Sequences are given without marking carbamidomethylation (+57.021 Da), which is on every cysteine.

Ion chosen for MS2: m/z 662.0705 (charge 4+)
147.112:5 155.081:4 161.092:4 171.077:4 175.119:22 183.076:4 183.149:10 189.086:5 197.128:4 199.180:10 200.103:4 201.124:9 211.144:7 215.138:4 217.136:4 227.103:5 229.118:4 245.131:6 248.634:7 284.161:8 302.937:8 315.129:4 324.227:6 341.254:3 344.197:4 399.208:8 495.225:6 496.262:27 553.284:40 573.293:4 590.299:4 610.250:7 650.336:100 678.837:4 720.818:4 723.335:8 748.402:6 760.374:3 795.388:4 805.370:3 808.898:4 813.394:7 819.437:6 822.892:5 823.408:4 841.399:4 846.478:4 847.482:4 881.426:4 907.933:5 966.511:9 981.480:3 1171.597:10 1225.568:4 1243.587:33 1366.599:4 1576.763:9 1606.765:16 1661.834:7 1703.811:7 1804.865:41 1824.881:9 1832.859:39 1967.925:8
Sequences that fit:
* STLINSLFLTDLYSPEYPGPSHR and a calcium ion in place of two protons (+37.947 Da), position not fixed by the fragments [40%]
Precursor neutral mass: 2644.253 Da
Fragment assignments: 175.119 is y1; 399.208 is y3; 496.262 is y4; 248.634 is y4++; 553.284 is y5; 650.336 is y6; 813.394 is y7; 189.086 is b2; 1243.587 is b11; 1606.765 is b14; 1703.811 is b15; 1832.859 is b16; 795.388 is y7-H2O; 171.077 is b2-H2O; 284.161 is b3-H2O; 1225.568 is b11-H2O; 161.092 is a2; 1804.865 is a16; 155.081 is internal PG; 197.128 is internal TL-H2O; 201.124 is internal SL; 215.138 is internal TL; 227.103 is internal PE

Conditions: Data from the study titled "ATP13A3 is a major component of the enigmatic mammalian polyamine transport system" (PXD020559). The origin of the sample is Cricetulus griseus. The study asks why mutant Chinese hamster ovary cells (CHO-MG) take up less polyamine and resist the polyamine synthesis inhibitor MGBG. Label-free membrane proteomics compared four biological replicates each of wild-type CHO and CHO-MG cells, alongside genome sequencing and knockdown or complementation of ATP13A3. Sample details: strain: CHO cells; material: cells; extract: membrane fraction. Proteolysis: trypsin. Instrument for these spectra: Q Exactive HF. The software merged each recognised isotope cluster into one peak at charge 1.